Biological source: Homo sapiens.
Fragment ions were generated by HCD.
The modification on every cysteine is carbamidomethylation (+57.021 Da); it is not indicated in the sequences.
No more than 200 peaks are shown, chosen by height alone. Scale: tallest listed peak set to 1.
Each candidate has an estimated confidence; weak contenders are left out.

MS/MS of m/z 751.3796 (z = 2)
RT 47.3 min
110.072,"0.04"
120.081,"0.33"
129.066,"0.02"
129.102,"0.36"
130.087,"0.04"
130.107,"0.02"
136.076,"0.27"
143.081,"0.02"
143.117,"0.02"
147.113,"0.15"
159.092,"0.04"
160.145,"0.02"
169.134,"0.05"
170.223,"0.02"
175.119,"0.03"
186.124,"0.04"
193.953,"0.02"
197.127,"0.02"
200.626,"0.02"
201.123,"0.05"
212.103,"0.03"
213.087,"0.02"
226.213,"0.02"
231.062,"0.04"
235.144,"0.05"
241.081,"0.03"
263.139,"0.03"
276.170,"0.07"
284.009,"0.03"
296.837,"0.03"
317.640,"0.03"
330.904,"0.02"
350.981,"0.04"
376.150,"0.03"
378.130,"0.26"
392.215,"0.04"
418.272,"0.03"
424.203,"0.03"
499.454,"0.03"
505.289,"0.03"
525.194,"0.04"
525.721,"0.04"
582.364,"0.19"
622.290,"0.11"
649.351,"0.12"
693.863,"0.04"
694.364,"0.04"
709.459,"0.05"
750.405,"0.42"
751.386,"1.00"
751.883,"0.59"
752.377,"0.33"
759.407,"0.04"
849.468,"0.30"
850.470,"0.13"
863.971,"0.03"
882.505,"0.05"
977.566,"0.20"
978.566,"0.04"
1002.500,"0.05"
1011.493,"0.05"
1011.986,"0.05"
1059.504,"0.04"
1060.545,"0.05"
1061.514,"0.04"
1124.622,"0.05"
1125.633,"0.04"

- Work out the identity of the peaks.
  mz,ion
147.113,y1
392.215,y4
505.289,y5
649.351,y7
849.468,y9
977.566,y10
1124.622,y11
693.863,y13^2+
231.062,b2
378.130,b3
525.194,b4
129.102,y1-H2O
130.087,y1-NH3
201.123,y2-NH3
276.170,internal FK
120.081,Imm-F
130.107,y1-H2O iso1
694.364,y13^2+ iso1
850.470,y9 iso1
978.566,y10 iso1
1125.633,y11 iso1

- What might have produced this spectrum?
  DDFFKVTGSLSSAK
Confidence: near certain, 99%

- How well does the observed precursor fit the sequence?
  The calculated m/z equals 751.3803; accordingly, the error equals -0.9 ppm.

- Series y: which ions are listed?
  y1, y4, y5, y7, y9, y10, y11 and y13.

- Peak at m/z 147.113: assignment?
  m/z 147.113 is assigned as y1, that is, the last residue (K), charge 1+.

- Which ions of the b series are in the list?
  b2, b3 and b4.